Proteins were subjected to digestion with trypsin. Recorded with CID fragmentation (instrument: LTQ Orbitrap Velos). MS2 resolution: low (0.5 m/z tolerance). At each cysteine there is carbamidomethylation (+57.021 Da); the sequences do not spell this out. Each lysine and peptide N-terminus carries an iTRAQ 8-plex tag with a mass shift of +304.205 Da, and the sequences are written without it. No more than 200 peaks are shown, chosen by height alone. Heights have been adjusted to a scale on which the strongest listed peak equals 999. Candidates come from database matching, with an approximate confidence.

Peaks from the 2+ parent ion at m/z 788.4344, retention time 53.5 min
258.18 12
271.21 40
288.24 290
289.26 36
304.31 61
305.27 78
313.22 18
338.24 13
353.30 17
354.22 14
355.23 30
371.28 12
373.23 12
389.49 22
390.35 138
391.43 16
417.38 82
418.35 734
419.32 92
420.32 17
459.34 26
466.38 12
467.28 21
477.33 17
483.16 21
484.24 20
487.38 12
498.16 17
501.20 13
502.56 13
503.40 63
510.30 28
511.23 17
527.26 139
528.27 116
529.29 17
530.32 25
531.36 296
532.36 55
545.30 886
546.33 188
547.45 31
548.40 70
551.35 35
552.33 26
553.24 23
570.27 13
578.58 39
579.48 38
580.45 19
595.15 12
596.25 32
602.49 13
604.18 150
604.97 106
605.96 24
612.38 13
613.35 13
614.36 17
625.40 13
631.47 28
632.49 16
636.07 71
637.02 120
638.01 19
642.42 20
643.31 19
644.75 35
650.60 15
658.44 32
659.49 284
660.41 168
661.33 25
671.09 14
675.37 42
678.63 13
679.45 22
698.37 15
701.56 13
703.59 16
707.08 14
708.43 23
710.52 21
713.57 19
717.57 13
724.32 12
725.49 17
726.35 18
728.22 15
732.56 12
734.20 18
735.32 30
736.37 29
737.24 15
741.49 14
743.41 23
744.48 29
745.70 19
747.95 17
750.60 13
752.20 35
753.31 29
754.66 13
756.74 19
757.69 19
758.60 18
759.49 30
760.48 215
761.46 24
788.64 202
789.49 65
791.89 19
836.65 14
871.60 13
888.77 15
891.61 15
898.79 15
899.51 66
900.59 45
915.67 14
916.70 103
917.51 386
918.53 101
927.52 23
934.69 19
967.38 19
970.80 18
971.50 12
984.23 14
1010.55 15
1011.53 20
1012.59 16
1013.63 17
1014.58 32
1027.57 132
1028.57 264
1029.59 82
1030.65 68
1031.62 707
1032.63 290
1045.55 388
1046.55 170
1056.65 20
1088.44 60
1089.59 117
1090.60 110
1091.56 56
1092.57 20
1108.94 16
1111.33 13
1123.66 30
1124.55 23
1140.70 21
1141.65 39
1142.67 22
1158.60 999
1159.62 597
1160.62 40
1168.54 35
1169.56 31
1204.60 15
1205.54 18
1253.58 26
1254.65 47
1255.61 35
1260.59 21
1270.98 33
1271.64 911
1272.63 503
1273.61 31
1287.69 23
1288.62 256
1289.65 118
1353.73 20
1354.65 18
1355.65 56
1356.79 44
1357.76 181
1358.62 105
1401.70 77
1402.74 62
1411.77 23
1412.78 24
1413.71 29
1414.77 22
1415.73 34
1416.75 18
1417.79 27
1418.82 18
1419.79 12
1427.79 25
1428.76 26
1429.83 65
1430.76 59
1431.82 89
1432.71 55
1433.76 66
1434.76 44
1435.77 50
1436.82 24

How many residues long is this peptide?
The peptide is 10 residues long.

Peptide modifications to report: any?
Nope.

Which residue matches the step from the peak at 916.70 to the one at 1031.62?
Observed difference: 114.92. Matching residue: aspartate (D). Residue mass: 115.03.

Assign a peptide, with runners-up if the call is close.
LLQEQDQELR
Confidence: very high
Next best: nothing close

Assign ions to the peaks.
288.24,y(2)
417.38,y(3)
545.30,y(4)
660.41,y(5)
917.51,y(7)
1045.55,y(8)
1158.60,y(9)
418.35,b(1)
531.36,b(2)
659.49,b(3)
916.70,b(5)
1031.62,b(6)
1288.62,b(8)
271.21,y(2)-NH3
527.26,y(4)-H2O
1027.57,y(8)-H2O
1028.57,y(8)-NH3
1140.70,y(9)-H2O
1014.58,b(6)-NH3
1271.64,b(8)-NH3
390.35,a(1)
503.40,a(2)
631.47,a(3)
760.48,a(4)
419.32,b(1) M+1
532.36,b(2) M+1
546.33,y(4) M+1
661.33,y(5) M+1
918.53,y(7) M+1
1029.59,y(8)-NH3 M+1
1032.63,b(6) M+1
1046.55,y(8) M+1
1272.63,b(8)-NH3 M+1
1289.65,b(8) M+1

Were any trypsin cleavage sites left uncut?
No site was missed.

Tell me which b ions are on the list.
b1, b2, b3, b5, b6 and b8.

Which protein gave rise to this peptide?
Protein regulator of cytokinesis 1 (Prc1, A0A8I6APJ5, Rattus norvegicus), residues 123 to 132.

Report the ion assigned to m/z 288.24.
The peak at m/z 288.24 belongs to y(2), i.e. the last 2 residues (LR), charge 1+.